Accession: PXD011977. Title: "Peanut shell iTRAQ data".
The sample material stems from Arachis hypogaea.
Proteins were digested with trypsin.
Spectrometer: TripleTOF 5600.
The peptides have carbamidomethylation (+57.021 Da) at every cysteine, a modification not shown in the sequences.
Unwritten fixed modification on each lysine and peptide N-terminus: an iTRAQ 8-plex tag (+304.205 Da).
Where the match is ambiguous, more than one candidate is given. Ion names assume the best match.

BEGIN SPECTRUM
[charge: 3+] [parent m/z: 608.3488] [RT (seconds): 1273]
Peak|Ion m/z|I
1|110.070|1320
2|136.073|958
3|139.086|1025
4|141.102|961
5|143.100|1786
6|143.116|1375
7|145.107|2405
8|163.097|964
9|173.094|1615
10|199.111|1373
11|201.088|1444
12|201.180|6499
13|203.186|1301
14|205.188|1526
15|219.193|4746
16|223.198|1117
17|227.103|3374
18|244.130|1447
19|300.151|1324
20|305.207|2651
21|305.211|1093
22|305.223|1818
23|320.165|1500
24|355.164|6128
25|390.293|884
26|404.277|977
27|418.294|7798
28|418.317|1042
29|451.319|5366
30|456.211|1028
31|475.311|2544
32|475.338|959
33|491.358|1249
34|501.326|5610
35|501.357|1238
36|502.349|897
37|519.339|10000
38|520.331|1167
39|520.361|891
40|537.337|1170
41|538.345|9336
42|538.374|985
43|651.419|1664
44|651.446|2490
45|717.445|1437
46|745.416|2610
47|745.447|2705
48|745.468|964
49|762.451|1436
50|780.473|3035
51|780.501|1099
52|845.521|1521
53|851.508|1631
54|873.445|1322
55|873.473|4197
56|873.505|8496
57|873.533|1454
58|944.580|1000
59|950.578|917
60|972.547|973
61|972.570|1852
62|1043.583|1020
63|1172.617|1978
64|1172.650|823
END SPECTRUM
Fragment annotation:
- 451.319: y1 +K
- 538.345: y2 +S
- 651.446: y3 +I
- 780.473: y4 +E
- 851.508: y5 +A
- 950.578: y6 +V
- 418.294: b1 +L
- 519.339: b2 +T
- 745.447: b4 +PE
- 873.505: b5 +Q
- 972.570: b6 +V
- 1043.583: b7 +A
- 1172.650: b8 +E
- 520.331: y2-H2O
- 762.451: y4-H2O
- 501.326: b2-H2O
- 390.293: a1
- 491.358: a2
- 717.445: a4
- 944.580: a6
- 173.094: internal AE-CO
- 201.088: internal AE
- 227.103: internal PE
- 300.151: internal VAE
- 355.164: internal PEQ
- 456.211: internal TPEQ
- 305.211: tag ion
Likeliest peptide: LTPEQVAEISK 99%
Chemical formula: C67[13C]14H139N19[15N]2O25
Mass error: -22.8 ppm
Intensity explained: 57%
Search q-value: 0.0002
Measured neutral mass: 1822.025 Da
Residues whose order the peaks leave open: P3-E4